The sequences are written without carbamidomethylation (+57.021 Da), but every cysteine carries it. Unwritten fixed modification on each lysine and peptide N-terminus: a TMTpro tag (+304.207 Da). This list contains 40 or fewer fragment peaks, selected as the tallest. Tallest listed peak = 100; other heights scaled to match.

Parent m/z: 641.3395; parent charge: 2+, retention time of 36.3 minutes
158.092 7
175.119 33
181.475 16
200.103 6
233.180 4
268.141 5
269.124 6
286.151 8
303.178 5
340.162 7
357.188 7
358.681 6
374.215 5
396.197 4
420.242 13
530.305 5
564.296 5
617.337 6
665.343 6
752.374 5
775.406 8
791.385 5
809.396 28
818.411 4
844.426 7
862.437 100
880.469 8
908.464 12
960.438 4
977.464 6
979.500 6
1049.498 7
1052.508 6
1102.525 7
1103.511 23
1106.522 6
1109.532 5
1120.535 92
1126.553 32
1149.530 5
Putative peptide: DSGTSGVAQR (confidence 99%)
Elemental formula: C45[13C]7H89N15[15N]2O20; Calculated monoisotopic mass: 1280.6645 Da; Error: -0.1 ppm; Share of listed intensity explained: 54%; Bonds covered: 9 of 9; Protein match: CST complex subunit STN1 (Stn1, Q8K2X3); Observed mass: 1280.664 Da
Assigned peaks: y(9) 862.437 | y(1) 175.119 | b(6) 809.396 | b(1) 420.242 | b(7) 908.464 | y(8) 775.406 | a(7) 880.469 | y(2)-NH3 286.151 | y(9)-H2O 844.426 | y(1)-NH3 158.092 | y(3)-NH3 357.188 | internal AQ 200.103 | b(8) 979.500 | b(4) 665.343 | y(6) 617.337 | y(5) 530.305 | b(6)-H2O 791.385 | y(3) 374.215 | b(3) 564.296 | b(5) 752.374 | y(2) 303.178

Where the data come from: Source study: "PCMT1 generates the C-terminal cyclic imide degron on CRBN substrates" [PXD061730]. Species in the dataset: Homo sapiens and Mus musculus. Conditions of this sample: run type: fraction series; material: hippocampus; tmt channels: wild type and Crbn knockout mice (4 each); fraction: 7. Proteins were cut into peptides with trypsin. MS instrument: Orbitrap Eclipse | fragmentation: HCD.